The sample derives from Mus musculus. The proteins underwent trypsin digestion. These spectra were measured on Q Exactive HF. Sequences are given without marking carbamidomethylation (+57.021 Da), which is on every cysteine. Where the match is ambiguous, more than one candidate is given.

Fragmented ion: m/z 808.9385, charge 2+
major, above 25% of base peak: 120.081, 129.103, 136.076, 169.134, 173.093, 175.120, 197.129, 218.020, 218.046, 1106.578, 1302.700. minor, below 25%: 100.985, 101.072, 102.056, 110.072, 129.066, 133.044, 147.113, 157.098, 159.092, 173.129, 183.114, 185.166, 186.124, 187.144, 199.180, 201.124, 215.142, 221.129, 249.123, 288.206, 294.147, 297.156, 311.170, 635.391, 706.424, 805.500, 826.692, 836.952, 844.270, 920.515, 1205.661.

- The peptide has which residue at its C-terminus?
  Arginine (R)

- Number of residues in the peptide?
  Residue count: 15.

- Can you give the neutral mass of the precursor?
  Result 1615.862 Da; calc: (m/z − 1.00728) × 2.

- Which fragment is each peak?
  y1+: 175.120
y2+: 288.206
y5+: 635.391
y6+: 706.424
y7+: 805.500
y8+: 920.515
y10+: 1106.578
y11+: 1205.661
y12+: 1302.700
b2+: 201.124
b2-H2O+: 183.114
b3-H2O+: 297.156
a2+: 173.129
int. VG-CO: 129.103
int. VG: 157.098
int. PV-CO: 169.134
int. PV: 197.129
int. NPV: 311.170
Imm-E: 102.056
Imm-F: 120.081

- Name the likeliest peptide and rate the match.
  1. VTNPVGEDVASIFLR (confident)

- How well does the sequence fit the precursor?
  Expected m/z 808.9358; deviation +3.4 ppm.

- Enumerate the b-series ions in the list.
  b2.

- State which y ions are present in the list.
  y1, y2, y5, y6, y7, y8, y10, y11 and y12.